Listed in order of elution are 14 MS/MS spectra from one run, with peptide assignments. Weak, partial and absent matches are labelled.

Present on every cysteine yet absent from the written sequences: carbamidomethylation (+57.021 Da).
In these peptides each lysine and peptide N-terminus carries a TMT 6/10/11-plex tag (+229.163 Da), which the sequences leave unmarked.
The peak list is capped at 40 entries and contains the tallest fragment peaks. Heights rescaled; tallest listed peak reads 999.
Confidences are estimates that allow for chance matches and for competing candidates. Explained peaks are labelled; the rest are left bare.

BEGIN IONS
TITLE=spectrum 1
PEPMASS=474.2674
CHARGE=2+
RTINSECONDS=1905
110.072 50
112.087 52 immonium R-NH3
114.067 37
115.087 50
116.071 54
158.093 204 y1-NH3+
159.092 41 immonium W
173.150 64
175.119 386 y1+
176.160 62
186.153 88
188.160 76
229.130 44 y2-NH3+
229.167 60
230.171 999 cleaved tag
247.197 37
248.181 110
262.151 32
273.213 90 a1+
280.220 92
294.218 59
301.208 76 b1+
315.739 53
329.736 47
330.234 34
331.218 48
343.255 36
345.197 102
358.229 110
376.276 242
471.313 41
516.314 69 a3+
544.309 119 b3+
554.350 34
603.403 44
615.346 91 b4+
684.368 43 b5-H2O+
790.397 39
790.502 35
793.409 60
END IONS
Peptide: AWGASAR (confidence 55%); none of these (confidence 45%)
Measured neutral mass: 946.520 Da

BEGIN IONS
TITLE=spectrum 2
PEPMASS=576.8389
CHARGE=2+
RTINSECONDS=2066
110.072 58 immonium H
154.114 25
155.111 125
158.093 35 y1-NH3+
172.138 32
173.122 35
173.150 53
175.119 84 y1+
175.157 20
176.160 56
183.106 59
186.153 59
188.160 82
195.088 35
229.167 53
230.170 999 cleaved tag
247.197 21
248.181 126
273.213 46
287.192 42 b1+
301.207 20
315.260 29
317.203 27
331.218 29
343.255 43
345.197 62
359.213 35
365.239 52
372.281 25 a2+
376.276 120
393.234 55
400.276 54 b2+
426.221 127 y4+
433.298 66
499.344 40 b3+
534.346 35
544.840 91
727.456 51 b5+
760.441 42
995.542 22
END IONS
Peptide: GLVLDHGGR (confidence 70%); none of these (confidence 30%)
Measured neutral mass: 1151.663 Da

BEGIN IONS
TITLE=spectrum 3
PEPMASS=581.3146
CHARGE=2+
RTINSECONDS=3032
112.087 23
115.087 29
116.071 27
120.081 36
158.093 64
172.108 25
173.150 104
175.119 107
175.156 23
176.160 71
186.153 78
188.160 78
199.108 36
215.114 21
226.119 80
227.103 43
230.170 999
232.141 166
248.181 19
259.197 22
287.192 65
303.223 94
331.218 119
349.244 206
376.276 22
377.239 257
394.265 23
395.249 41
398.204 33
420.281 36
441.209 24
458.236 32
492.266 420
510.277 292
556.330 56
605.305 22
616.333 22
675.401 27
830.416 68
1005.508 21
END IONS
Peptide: unknown
Measured neutral mass: 1160.615 Da

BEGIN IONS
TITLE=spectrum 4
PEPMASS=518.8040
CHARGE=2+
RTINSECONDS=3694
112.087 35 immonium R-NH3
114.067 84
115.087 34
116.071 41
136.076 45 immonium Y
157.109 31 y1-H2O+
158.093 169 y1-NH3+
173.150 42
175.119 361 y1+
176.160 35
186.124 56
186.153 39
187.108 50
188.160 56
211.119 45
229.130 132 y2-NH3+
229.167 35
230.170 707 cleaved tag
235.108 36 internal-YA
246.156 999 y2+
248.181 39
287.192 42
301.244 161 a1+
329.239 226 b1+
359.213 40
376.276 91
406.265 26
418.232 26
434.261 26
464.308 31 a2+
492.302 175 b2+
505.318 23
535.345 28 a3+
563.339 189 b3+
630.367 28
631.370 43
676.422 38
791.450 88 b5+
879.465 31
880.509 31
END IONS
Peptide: VYADLAR (confidence 40%); VYALDAR (confidence 5%); none of these (confidence 55%)
Two adjacent residues could be the other way round.
Measured neutral mass: 1035.593 Da

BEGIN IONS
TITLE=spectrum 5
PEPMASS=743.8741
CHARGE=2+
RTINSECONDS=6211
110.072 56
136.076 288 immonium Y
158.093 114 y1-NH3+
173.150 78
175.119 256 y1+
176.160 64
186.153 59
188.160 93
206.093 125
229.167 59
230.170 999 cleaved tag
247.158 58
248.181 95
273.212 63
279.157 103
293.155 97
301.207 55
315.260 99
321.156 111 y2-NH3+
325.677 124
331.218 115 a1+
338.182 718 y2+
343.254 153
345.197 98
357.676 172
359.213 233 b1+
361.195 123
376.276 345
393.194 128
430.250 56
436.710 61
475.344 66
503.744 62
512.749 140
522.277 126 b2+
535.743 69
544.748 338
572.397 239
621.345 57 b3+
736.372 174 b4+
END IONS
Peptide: EYVDINADYR (confidence 90%)
Modifications: only the fixed ones
Calculated mass: 1485.7303 Da
Cleavages seen: 6 of 9
Source protein: Arginine biosynthesis bifunctional protein ArgJ, mitochondrial (EMIHUDRAFT_231986, R1D7L7)
Measured neutral mass: 1485.734 Da

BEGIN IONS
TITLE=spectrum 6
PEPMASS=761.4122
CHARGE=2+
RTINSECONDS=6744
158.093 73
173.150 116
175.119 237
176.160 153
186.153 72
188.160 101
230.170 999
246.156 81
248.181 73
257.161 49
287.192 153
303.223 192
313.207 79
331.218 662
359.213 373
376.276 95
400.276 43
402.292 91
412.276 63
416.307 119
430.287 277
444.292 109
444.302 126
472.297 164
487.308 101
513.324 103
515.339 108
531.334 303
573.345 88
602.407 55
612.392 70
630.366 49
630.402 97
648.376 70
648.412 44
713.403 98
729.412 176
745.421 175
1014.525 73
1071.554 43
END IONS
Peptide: unidentified
Measured neutral mass: 1520.810 Da

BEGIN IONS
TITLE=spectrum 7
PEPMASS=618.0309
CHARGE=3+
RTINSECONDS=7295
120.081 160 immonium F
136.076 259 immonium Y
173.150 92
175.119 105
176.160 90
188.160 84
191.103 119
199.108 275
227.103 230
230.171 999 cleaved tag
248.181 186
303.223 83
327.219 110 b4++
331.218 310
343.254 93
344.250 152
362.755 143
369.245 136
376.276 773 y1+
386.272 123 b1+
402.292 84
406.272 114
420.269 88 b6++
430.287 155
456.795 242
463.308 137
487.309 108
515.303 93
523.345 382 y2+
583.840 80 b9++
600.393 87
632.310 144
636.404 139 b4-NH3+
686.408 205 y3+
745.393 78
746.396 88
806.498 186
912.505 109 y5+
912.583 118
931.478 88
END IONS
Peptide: RPLGVSTPEYFK (confidence 98%)
Modifications: only the fixed ones
Calculated mass: 1851.0660 Da
Cleavages seen: 7 of 11
Measured neutral mass: 1851.071 Da

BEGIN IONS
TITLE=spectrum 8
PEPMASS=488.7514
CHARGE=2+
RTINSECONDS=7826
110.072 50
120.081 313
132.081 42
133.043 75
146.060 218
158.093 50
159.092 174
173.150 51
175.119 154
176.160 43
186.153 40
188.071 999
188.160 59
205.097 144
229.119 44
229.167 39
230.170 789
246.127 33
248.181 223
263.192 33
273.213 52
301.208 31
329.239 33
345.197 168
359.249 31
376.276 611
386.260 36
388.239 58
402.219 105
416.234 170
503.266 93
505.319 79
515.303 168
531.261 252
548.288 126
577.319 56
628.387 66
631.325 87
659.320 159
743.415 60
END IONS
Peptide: no peptide assigned
Measured neutral mass: 975.488 Da

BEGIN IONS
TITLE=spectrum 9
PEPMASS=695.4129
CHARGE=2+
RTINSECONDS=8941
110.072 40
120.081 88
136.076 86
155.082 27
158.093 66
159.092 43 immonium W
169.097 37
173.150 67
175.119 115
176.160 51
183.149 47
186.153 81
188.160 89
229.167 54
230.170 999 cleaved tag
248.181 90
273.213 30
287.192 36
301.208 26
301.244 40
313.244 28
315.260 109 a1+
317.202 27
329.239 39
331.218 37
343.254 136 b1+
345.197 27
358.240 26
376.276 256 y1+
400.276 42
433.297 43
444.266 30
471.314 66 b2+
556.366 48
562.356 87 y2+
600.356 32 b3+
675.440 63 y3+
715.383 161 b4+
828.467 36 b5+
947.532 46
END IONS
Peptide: LQEDIWK (confidence 90%)
Modifications: only the fixed ones
Calculated mass: 1388.8069 Da
Cleavages seen: 6 of 6
Source protein: Choice-of-anchor I domain-containing protein (EMIHUDRAFT_461703, R1DET2)
Measured neutral mass: 1388.811 Da

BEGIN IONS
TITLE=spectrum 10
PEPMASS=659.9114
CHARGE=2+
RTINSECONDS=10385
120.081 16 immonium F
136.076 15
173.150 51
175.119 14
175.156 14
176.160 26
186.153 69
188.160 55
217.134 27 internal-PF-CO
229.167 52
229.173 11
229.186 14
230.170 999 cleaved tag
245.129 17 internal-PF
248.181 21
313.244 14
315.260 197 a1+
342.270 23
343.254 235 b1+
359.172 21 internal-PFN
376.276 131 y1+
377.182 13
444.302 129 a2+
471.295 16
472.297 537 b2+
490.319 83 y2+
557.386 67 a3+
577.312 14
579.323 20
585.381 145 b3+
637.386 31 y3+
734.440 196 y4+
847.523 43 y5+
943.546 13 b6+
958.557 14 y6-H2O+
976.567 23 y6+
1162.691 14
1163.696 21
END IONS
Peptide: IELPFNK (confidence 95%)
Modifications: only the fixed ones
Calculated mass: 1317.8062 Da
Cleavages seen: 6 of 6
Measured neutral mass: 1317.808 Da

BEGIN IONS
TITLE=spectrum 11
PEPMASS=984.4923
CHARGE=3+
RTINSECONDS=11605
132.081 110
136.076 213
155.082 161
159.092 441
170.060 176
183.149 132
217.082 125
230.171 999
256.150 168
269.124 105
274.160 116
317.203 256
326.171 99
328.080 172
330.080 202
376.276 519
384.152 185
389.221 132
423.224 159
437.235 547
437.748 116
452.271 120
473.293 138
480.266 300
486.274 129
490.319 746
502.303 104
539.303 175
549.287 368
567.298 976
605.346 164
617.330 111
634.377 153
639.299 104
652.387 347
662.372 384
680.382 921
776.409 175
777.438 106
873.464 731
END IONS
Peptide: no reliable match
Measured neutral mass: 2950.455 Da

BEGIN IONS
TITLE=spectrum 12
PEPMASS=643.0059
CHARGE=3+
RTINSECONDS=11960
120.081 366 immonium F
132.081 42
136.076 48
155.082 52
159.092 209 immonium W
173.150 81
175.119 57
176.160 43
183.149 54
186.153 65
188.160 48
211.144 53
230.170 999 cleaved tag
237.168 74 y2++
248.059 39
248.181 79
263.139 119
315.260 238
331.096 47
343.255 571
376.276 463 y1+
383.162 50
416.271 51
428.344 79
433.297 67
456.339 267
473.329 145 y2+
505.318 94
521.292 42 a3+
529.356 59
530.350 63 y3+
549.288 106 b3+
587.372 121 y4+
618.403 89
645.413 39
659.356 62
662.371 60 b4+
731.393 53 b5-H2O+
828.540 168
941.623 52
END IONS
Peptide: DGFISWEEFGGPK (confidence 95%)
Modifications: only the fixed ones
Calculated mass: 1925.9929 Da
Cleavages seen: 6 of 12
Measured neutral mass: 1925.996 Da

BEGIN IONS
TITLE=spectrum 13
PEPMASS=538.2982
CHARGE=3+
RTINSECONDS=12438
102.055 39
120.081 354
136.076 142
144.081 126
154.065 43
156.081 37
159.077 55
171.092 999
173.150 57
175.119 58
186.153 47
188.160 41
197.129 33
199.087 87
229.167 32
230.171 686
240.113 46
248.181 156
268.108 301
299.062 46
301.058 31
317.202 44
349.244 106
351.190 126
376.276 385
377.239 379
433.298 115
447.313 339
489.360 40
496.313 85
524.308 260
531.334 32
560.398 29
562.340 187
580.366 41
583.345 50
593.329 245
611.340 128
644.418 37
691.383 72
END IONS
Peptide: no reliable match
Measured neutral mass: 1611.873 Da

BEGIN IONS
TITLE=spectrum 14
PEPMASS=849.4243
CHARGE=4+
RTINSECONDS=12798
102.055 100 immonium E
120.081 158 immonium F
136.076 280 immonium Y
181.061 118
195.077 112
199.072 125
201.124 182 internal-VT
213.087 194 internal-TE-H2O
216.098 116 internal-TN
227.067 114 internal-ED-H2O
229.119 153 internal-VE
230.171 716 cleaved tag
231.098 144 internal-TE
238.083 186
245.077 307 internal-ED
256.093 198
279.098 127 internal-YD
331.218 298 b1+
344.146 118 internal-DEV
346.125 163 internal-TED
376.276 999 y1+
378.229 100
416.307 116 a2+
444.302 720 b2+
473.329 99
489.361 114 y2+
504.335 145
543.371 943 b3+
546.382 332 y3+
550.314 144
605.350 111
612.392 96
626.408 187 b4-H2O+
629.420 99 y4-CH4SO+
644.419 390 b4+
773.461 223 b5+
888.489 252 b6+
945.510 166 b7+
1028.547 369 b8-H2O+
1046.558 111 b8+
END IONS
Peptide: TIVTEDGTVETNYDEVIESFDDM(ox)GLK (confidence 90%)
Modifications: oxidation on M23
Calculated mass: 3393.6427 Da
Cleavages seen: 11 of 25
Source protein: RNA helicase (EMIHUDRAFT_413872, R1C896)
Measured neutral mass: 3393.668 Da

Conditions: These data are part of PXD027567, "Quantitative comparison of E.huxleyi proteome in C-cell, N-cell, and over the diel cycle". The sample comes from Emiliania huxleyi. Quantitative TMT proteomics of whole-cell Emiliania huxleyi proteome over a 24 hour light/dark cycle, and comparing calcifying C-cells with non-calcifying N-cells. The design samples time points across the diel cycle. Cells sonicated in SDS buffer, FASP/on-filter tryptic digest, TMT labelling, C18 desalting; nanoLC (EASY-nLC 1000, C18, 4 h gradient) on Q Exactive HF. Cleaved with trypsin. Precursors were fragmented using HCD; instrument: Q Exactive HF.